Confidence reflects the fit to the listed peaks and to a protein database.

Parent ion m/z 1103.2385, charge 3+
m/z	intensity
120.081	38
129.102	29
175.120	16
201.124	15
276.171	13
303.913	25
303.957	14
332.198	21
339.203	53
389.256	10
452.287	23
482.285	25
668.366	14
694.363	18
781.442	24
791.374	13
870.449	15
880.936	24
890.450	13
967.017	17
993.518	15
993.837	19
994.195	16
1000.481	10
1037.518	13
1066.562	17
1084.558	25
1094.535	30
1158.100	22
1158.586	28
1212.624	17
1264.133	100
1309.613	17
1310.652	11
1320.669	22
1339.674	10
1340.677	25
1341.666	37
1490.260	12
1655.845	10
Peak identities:
mz,ion
1264.133,y25++
339.203,int. PLQ
120.081,imm. F
1084.558,y22++
482.285,y4
781.442,b7
452.287,int. PLQL
1320.669,y26++
1158.100,y23++
694.363,y6
1212.624,y11
175.120,y1
993.518,b9
201.124,b2
668.366,b6
ID: SLEPLQLPDFPAAVSGPSAFAPGHNIPDHGLR
Reliability: good, 90%
Not ruled out: -
Formula: C150H227N41O44 | Monoisotopic mass: 3306.6786 Da | Mass error: +4.6 ppm | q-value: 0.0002 | Neutral mass: 3306.694 Da

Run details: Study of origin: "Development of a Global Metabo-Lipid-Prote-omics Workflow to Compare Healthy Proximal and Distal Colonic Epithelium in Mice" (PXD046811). Sample: Mus musculus. Sample conditions: genotype: wild type; health: healthy. Digestion was done with trypsin. MS2 spectra: HCD, acquired on Q Exactive HF-X.